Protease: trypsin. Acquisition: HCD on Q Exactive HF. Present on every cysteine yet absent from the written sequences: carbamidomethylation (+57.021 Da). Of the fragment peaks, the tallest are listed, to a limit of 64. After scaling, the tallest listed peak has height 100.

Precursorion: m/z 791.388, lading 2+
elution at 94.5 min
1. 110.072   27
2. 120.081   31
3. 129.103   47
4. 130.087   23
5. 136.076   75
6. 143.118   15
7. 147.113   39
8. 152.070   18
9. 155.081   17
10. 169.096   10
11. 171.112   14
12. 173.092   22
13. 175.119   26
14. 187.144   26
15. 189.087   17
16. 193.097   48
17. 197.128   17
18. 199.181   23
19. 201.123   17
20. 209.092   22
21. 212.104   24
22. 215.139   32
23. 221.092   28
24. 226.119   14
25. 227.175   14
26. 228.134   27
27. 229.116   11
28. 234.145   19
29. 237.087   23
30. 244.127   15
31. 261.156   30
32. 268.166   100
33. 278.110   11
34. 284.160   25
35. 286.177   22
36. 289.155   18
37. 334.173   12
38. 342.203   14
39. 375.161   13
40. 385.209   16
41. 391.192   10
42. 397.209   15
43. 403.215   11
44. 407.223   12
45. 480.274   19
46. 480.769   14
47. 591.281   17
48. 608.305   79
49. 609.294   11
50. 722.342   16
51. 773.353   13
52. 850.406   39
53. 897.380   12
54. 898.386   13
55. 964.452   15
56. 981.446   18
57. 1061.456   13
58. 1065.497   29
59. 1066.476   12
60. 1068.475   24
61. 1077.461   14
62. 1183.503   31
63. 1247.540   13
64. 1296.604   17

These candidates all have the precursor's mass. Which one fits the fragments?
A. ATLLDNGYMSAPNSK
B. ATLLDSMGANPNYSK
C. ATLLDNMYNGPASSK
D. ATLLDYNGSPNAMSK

Candidate B. Count the b and y ions that match: 8 for A, 11 for B, 7 for C and 7 for D.

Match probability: 0.99
Marked peaks:
129.103: y1-H2O
130.087: y1-NH3
136.076: imm(Y)
147.113: y1
155.081: b2-H2O
173.092: b2
234.145: y2
268.166: b3-H2O
286.177: b3
342.203: int(LLD)
397.209: y3
591.281: y5-NH3
608.305: y5
722.342: y6
850.406: y8
981.446: y9
1068.475: y10
1183.503: y11